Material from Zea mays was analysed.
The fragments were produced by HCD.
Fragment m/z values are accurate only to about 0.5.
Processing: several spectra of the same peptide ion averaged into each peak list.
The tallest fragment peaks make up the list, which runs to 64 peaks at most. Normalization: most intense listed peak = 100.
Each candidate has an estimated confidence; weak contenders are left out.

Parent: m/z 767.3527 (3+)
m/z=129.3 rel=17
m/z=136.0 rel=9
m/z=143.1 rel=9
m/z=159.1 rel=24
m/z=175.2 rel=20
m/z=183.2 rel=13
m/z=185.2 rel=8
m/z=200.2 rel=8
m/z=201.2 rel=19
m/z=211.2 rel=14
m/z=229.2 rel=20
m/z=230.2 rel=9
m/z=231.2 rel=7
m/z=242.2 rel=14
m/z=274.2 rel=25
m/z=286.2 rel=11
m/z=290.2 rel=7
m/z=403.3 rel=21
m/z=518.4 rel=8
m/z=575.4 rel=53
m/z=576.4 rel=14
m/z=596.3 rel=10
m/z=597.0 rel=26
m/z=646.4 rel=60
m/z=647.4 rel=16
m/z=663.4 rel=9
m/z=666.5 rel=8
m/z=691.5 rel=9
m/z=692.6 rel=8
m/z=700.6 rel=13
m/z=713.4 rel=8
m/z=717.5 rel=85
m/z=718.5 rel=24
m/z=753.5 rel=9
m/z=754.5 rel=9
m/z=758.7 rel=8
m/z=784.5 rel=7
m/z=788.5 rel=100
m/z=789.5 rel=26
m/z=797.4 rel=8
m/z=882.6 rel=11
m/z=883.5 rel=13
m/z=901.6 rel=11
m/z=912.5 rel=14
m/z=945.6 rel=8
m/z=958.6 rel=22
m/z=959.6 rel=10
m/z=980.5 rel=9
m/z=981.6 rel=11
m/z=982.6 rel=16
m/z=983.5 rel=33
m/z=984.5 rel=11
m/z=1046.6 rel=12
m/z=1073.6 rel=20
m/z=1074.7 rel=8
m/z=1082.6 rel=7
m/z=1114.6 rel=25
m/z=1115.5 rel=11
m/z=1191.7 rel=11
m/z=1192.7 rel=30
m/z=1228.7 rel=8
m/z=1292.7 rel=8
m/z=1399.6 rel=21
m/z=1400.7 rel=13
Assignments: y1 at 175.2; y2 at 274.2; y3 at 403.3; y4 at 518.4; y5 at 575.4; y6 at 646.4; y7 at 717.5; y8 at 788.5; y9 at 901.6; y10 at 958.6; y11 at 1073.6; b5 at 713.4; b6 at 784.5; b8 at 912.5; b9 at 983.5; b10 at 1114.6; b13 at 1399.6; b13²⁺ at 700.6; b13-H2O²⁺ at 691.5; a2 at 290.2; y6+i at 647.4; y7+i at 718.5; y8+i at 789.5; y10+i at 959.6; b9+i at 984.5; y11+i at 1074.7; b10+i at 1115.5; b13+i at 1400.7
Peptide: WMEEHAGAAMLDGLAAAGDEVR
Reliability: 99%
Not ruled out: n/a
Chemical formula: C97H150N28O33S2